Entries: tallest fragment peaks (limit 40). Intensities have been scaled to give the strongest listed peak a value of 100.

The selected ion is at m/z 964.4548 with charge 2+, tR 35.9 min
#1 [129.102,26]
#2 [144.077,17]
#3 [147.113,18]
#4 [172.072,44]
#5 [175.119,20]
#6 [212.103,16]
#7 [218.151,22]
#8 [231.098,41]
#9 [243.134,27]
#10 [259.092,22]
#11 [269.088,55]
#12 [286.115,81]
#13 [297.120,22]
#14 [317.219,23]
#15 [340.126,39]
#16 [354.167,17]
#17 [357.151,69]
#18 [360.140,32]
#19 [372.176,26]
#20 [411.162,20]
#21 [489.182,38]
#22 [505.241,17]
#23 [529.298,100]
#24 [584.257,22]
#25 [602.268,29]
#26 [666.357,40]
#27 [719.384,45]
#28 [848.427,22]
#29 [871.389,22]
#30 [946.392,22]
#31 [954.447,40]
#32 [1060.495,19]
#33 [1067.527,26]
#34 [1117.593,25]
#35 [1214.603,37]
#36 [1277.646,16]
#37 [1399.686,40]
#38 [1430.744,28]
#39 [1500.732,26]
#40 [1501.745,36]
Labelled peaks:
147.113 y1 +K
218.151 y2 +A
317.219 y3 +V
529.298 y5 +PD
666.357 y6 +H
954.447 y8 +C(+57.02)Q
1067.527 y9 +L
1214.603 y10 +F
1399.686 y12 +GQ
1500.732 y13 +T
172.072 b1 +(+43.01)-Q
286.115 b3 +GG
357.151 b4 +A
129.102 y1-H2O
269.088 b3-NH3
340.126 b4-NH3
411.162 b5-NH3
144.077 a1
1501.745 y13 M+1
Best hit: (+43.01)-QGGAATGQFLC(+57.02)QHPDVAK
Estimated probability: 99%
Also possible: none close
Chemical formula: C81H126N26O27S | Calculated monoisotopic mass: 1926.9006 Da | Protein match: 4-trimethylaminobutyraldehyde dehydrogenase (ALDH9A1, P49189) | Residues: 210-227 | Neutral mass: 1926.895 Da

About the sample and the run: The sample analysed here came from Homo sapiens. Fragmentation | HCD.